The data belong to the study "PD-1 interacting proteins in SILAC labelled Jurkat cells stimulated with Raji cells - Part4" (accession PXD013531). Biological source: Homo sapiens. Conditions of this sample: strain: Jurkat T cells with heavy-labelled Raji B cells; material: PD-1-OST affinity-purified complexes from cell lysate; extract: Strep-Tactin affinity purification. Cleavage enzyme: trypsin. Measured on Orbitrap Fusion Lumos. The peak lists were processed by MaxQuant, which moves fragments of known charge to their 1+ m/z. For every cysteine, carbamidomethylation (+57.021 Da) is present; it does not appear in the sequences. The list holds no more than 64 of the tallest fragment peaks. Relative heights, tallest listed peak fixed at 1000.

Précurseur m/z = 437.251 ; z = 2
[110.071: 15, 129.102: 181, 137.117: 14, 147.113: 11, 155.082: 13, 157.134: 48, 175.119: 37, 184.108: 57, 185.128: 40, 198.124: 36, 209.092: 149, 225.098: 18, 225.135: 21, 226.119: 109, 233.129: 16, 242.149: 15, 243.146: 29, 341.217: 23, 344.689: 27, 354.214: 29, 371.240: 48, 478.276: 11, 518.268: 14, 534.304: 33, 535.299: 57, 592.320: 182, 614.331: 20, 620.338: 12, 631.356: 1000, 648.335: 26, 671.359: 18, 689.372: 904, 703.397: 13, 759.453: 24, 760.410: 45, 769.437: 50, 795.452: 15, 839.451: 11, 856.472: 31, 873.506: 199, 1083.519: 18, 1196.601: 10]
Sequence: LAPGGHVGR[Label:13C(6)15N(4)] (confident)
Modified residues: a heavy SILAC label on R9; Elemental formula: C31[13C]6H62N10[15N]4O10; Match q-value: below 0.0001; From protein: Large ribosomal subunit protein uL4 (RPL4, P36578); Taxon: Homo sapiens; Neutral mass: 872.487 Da
Fragment assignments: H immonium = 110.071, a2 = 157.134, b2 = 185.128, internal APG = 226.119, y2 = 242.149, y3 = 341.217, y4 = 478.276, y5-NH3 = 518.268, y5 = 535.299, y6 = 592.320, b8-H2O = 671.359, b8 = 689.372, y8 = 760.410